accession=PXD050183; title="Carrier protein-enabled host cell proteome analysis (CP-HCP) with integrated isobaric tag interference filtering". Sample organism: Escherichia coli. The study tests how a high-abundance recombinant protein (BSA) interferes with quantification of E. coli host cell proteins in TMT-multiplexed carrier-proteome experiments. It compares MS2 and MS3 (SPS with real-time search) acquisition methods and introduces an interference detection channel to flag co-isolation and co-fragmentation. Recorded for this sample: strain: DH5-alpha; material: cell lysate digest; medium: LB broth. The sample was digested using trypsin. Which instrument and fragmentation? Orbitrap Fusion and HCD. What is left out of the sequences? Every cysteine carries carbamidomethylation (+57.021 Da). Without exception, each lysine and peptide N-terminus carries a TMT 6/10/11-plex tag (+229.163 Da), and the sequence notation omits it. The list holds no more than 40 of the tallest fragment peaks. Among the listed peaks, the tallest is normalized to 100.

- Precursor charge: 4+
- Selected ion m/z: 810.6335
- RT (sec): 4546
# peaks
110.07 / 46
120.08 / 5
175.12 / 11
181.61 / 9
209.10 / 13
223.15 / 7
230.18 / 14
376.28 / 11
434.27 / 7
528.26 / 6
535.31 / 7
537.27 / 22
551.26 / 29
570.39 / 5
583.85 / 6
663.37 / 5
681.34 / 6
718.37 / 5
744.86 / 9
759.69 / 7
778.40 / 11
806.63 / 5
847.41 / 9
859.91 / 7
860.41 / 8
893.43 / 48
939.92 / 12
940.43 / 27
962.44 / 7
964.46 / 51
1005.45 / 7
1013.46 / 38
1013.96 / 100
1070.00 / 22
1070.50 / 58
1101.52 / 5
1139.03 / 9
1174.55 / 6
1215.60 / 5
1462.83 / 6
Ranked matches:
1. GFTQDDAHIFCTEEQIRDEVNGCIR 0.99
Calculated monoisotopic mass: 3238.4975 Da; Precursor error: +2.3 ppm; Bonds covered: 15 of 24; Source protein: Threonine--tRNA ligase (thrS, Q8XE27); Location: 378-402; Protein's organism: Escherichia coli
Fragment matches: 110.07 immonium H, 120.08 immonium F, 175.12 y1, 209.10 int(AH), 434.27 b2, 535.31 b3, 551.26 b8(2+), 663.37 b4, 681.34 b10(2+), 718.37 y6, 744.86 y12(2+), 778.40 b5, 847.41 y7, 859.91 y14(2+), 860.41 y14(2+) M+1, 893.43 b6, 939.92 y15(2+), 962.44 y8, 964.46 b7, 1013.46 y16(2+), 1070.00 y17(2+), 1101.52 b8